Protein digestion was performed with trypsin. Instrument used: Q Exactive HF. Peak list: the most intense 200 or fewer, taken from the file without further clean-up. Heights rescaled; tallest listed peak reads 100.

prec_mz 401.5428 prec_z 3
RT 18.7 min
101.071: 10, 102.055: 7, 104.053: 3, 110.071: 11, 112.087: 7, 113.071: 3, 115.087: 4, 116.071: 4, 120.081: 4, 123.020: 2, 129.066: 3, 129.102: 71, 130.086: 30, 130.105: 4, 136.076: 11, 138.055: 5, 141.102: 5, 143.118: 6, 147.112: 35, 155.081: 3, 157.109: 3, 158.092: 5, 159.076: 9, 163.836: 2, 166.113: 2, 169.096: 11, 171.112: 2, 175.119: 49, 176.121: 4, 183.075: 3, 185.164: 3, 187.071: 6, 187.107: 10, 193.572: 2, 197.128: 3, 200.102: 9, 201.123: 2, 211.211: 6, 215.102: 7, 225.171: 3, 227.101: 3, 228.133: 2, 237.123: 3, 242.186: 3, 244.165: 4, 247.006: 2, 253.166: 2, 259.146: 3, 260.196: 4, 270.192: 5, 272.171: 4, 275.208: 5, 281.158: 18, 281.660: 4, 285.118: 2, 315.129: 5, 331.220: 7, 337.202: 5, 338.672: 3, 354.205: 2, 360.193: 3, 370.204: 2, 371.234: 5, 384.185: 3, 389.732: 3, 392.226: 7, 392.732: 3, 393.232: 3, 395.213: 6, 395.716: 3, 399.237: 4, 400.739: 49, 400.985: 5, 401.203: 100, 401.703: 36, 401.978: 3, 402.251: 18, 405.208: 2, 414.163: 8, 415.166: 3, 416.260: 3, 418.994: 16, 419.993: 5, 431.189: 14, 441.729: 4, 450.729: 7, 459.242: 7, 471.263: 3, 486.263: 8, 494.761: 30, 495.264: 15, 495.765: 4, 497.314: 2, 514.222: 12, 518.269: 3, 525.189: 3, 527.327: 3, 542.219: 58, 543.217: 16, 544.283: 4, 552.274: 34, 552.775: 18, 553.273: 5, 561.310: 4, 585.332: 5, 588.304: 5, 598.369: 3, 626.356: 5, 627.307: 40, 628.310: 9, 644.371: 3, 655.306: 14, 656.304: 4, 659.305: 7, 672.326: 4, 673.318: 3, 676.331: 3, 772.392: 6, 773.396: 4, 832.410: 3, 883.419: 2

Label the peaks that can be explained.
- 101.071: immonium Q
- 102.055: immonium E
- 112.087: immonium R-NH3
- 157.109: y1-H2O+
- 158.092: y1-NH3+
- 166.113: y2++
- 175.119: y1+
- 176.121: y1+ 13C
- 187.107: a2+
- 215.102: b2+
- 281.158: y4++
- 281.660: y4++ 13C
- 315.129: internal-DAQ
- 331.220: y2+
- 338.672: y5++
- 395.213: y6++
- 395.716: y6++ 13C
- 450.729: y7-NH3++
- 459.242: y7++
- 494.761: y8++
- 495.264: y8++ 13C
- 495.765: y8++ 13C2
- 544.283: y4-NH3+
- 552.274: y9++
- 552.775: y9++ 13C
- 553.273: y9++ 13C2
- 561.310: y4+
- 659.305: y5-NH3+
- 676.331: y5+
- 772.392: y6-NH3+
- 773.396: y6-NH3+ 13C

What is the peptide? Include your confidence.
VDAQIDTERR
Reliability: very strong, 99%
Other candidates: n/a

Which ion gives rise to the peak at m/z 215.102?
It is b2+ at m/z 215.102: the first 2 residues (VD), charge 1+.

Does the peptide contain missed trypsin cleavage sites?
Count: 1. Location: after R9.

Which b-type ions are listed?
b2.

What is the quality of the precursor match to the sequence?
The calculated m/z equals 401.5423; accordingly, the error equals +1.2 ppm.